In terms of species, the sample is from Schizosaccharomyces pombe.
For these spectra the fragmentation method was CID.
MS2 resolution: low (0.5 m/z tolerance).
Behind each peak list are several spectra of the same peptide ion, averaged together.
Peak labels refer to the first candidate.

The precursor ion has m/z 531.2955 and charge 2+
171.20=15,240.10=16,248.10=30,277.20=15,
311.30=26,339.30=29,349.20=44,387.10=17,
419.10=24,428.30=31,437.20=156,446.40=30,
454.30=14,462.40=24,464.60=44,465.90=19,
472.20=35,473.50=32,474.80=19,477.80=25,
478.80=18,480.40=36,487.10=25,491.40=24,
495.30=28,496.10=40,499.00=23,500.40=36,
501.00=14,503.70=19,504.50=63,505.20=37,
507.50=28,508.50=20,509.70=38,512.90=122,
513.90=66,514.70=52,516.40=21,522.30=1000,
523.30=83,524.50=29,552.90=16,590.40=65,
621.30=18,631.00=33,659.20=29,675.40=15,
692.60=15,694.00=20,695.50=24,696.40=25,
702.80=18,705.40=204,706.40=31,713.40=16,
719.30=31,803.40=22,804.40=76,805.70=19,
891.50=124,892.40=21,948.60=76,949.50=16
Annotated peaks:
248.10: y(2) +TK
349.20: y(3) +T
462.40: y(4) +L
590.40: y(5) +Q
705.40: y(6) +D
804.40: y(7) +V
891.50: y(8) +S
446.40: y(8)²⁺
948.60: y(9) +G
472.20: b(5)
713.40: b(7) +QL
437.20: y(8)-H2O²⁺
339.30: b(4)-H2O
696.40: b(7)-NH3
522.30: parent-H2O²⁺
706.40: y(6) M+1
892.40: y(8) M+1
949.50: y(9) M+1
Best match: IGSVDQLTTK
Estimated confidence: near certain
Chemical formula: C45H80N12O17
Calculated mass: 1060.5764 Da
Explained intensity: 59%
Order not shown by the fragments: T9-K10